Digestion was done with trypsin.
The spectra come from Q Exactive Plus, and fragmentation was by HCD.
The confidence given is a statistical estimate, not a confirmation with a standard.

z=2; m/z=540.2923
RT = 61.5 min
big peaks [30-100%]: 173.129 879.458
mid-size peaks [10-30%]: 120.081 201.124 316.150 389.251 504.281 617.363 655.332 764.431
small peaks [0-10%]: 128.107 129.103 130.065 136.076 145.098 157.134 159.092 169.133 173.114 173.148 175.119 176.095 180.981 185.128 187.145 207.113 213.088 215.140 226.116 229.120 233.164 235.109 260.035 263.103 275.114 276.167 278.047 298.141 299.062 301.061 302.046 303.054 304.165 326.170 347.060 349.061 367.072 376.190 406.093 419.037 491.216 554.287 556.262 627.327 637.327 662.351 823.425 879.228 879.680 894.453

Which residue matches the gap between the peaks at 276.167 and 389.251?
For a gap of 113.084, the match is leucine or isoleucine (L/I), with residue mass 113.084.

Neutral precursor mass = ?
In daltons, 1078.570, from (m/z − 1.00728) × 2.

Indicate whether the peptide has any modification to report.
None to report.

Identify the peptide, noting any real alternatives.
TVDFIDLTR - almost certain, 99%

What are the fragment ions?
120.081 is imm(F) | 173.129 is a2 | 175.119 is y1 | 187.145 is int. LT-CO | 201.124 is b2 | 215.140 is int. LT | 229.120 is int. ID | 235.109 is int. DF-CO | 263.103 is int. DF | 276.167 is y2 | 298.141 is b3-H2O | 316.150 is b3 | 376.190 is int. DFI | 389.251 is y3 | 491.216 is int. DFID | 504.281 is y4 | 617.363 is y5 | 764.431 is y6 | 879.458 is y7

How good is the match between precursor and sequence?
A theoretical m/z of 540.2902 puts the error at +3.9 ppm.

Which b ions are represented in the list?
b2 and b3.

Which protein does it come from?
Isoform 5 of SUMO-interacting motif-containing protein 1 (SIMC1, Q8NDZ2-5), residues 42 to 50.